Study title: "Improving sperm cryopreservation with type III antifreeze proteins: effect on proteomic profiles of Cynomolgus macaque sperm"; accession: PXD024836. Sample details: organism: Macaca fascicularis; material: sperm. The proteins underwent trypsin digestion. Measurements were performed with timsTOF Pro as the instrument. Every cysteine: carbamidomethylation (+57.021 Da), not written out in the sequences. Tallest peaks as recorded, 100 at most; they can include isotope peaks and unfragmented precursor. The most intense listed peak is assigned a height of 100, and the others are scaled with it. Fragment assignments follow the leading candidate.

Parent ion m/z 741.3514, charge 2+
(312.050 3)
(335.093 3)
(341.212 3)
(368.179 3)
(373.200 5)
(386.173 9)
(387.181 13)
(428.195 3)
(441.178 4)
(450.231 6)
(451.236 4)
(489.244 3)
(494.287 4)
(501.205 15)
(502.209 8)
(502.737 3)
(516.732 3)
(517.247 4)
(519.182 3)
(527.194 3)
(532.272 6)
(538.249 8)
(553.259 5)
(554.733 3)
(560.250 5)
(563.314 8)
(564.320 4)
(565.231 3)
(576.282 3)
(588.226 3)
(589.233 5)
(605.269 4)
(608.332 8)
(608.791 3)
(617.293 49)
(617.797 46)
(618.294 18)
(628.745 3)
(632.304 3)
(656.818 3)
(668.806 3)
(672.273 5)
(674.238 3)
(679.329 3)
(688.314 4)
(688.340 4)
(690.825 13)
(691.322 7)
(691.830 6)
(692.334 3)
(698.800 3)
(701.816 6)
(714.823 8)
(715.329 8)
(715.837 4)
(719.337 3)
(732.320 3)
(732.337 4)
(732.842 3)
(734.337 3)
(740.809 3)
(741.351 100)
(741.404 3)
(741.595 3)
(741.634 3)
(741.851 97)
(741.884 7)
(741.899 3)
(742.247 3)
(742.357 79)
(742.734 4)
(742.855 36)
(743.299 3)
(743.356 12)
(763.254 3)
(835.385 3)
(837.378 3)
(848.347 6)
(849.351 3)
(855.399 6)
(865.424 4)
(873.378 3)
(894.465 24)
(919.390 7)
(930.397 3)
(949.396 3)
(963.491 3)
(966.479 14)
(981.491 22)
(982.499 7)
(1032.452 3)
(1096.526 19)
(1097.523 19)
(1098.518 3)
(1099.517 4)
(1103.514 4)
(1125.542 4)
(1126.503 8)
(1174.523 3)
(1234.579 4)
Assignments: y4 (450.23) | y5 (563.31) | y8 (894.47) | y9 (981.49) | y10 (1096.53) | y11++ (617.29) | y12++ (690.83) | b3 (386.17) | b4 (501.21) | b5 (588.23) | b7 (848.35) | b8 (919.39) | b9 (1032.45) | b9++ (516.73) | b10 (1103.51) | b11 (1234.58) | y9-H2O (963.49) | y11-NH3++ (608.79) | b3-H2O (368.18) | precursor-H2O++ (732.34) | precursor++ (741.35) | y4 13C (451.24) | b4 13C (502.21) | y5 13C (564.32) | y11++ 13C (617.80) | y11++ 13C2 (618.29) | y12++ 13C (691.32) | y12++ 13C2 (691.83) | y12++ 13C3 (692.33) | precursor-H2O++ 13C (732.84) | b7 13C (849.35) | y9 13C (982.50) | y10 13C (1097.52) | y10 13C2 (1098.52)
Proposed peptides:
  TFHDSPYALAMTK - 99%
Modified residues: none | Precursor error: -9.3 ppm | Matched intensity: 47% | Bonds covered: 10 of 12 | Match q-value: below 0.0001 | Order taken from the database: P6-Y7, T12-K13